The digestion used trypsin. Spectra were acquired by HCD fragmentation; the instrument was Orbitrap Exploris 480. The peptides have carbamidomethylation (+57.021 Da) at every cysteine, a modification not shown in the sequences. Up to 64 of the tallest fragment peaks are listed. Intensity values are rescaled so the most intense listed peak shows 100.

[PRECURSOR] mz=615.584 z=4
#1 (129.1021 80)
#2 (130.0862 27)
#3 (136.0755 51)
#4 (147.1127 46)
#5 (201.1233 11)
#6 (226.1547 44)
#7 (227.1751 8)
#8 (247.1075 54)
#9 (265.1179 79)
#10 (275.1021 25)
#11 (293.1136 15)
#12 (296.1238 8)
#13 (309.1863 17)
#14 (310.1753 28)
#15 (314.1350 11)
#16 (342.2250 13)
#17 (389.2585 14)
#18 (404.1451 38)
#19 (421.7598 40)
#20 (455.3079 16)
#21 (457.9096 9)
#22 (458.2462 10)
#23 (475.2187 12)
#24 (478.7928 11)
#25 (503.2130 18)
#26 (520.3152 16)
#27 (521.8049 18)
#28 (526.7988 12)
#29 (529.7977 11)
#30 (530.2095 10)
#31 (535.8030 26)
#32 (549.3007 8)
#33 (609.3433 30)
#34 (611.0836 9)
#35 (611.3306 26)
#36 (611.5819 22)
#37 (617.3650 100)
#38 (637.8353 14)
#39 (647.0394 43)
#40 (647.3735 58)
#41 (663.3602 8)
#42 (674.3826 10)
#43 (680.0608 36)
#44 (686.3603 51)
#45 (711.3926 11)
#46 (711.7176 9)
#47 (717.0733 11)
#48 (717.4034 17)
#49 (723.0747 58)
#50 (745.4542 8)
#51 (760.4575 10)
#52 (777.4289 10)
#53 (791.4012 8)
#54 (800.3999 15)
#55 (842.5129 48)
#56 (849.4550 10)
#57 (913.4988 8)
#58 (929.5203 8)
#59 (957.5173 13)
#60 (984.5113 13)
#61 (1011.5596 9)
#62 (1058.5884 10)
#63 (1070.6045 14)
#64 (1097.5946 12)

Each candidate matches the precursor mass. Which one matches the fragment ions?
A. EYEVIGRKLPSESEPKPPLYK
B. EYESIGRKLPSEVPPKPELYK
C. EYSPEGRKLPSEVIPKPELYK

EYEVIGRKLPSESEPKPPLYK, option A.

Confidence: 99%
Ion assignments: {"y1-H2O": 129.1021, "y1-NH3": 130.0862, "imm. Y": 136.0755, "y1": 147.1127, "internal PK": 226.1547, "a2": 265.1179, "b2-H2O": 275.1021, "b2": 293.1136, "internal PSE-H2O": 296.1238, "y5^2": 309.1863, "y2": 310.1753, "internal PSE": 314.1350, "internal GRK": 342.2250, "b3-H2O": 404.1451, "y7^2": 421.7598, "internal IGRK": 455.3079, "y12^3": 457.9096, "y12^3+i": 458.2462, "b4-H2O": 503.2130, "y4": 520.3152, "y9^2": 529.7977, "internal PSESE": 530.2095, "b9-H2O^2": 535.8030, "y16^3": 609.3433, "p-H2O^4": 611.0836, "p-NH3^4": 611.3306, "p-NH3^4+i": 611.5819, "y5": 617.3650, "y11^2": 637.8353, "y17^3": 647.0394, "y17^3+i": 647.3735, "y18^3": 680.0608, "y12^2": 686.3603, "y19^3": 723.0747, "y6": 745.4542, "y20^3": 777.4289, "b14-H2O^2": 800.3999, "y7": 842.5129, "b8-H2O": 957.5173, "y9": 1058.5884, "b9-H2O": 1070.6045}